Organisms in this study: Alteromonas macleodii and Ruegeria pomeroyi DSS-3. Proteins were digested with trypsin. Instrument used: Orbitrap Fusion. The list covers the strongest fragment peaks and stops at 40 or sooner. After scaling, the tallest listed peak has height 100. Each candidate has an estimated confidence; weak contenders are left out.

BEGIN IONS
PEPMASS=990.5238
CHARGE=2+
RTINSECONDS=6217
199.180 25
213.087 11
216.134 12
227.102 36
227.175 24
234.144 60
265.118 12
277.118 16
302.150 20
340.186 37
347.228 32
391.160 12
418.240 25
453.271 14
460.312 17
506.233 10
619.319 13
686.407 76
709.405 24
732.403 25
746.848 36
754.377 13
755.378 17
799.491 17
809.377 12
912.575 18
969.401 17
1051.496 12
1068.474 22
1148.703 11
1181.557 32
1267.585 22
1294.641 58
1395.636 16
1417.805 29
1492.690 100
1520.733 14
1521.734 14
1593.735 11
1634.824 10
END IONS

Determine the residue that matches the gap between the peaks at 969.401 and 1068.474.
The distance between the peaks is 99.073, which fits the residue mass of valine (V), 99.068.

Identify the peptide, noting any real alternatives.
* ATFENPGDHVLLPEIISK: 0.99

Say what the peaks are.
234.144	y(2)
347.228	y(3)
460.312	y(4)
686.407	y(6)
799.491	y(7)
912.575	y(8)
1148.703	y(10)
1417.805	y(13)
709.405	y(13) 2+
969.401	b(9)
1068.474	b(10)
1181.557	b(11)
1294.641	b(12)
1520.733	b(14)
216.134	y(2)-H2O
302.150	b(3)-H2O
199.180	internal LL-CO
227.102	internal PE
227.175	internal LL
277.118	internal FE
340.186	internal LPE
391.160	internal FEN
453.271	internal LLPE
506.233	internal PGDHV
619.319	internal PGDHVL
1521.734	b(14) isotope

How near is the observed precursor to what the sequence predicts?
The calculated value is m/z 990.5255, and the resulting error is -1.7 ppm.

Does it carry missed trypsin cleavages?
None.

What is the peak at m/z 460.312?
m/z: 460.312 | Ion: y(4) | Description: the last 4 residues (IISK), charge 1+

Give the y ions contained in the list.
y2, y3, y4, y6, y7, y8, y10 and y13.